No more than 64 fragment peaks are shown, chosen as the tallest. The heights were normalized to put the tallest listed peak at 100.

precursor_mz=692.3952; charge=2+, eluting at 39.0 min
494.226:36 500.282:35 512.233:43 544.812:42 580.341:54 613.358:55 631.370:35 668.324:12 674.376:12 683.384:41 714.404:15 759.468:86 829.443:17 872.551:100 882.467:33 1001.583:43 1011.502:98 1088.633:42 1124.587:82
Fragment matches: 631.370 y5, 759.468 y6, 872.551 y7, 1001.583 y8, 1088.633 y9, 544.812 y9++, 580.341 y10++, 512.233 b5, 882.467 b8, 1011.502 b9, 1124.587 b10, 613.358 y5-H2O, 494.226 b5-H2O, 683.384 parent-H2O++
Best hit: [Gln->pyro-Glu]-QLASELKEELLK (confidence 99%)
Matched intensity: 90%
Bonds covered: 9 of 11
Neutral mass: 1382.776 Da

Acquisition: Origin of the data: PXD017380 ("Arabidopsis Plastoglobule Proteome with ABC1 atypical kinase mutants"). Sample from Arabidopsis thaliana. Sample conditions: strain: Col-0; time: 2.5 weeks growth; medium: soil, 16 hour photoperiod. The peptides result from digestion with trypsin. The mass spectrometer used for acquisition was Q Exactive.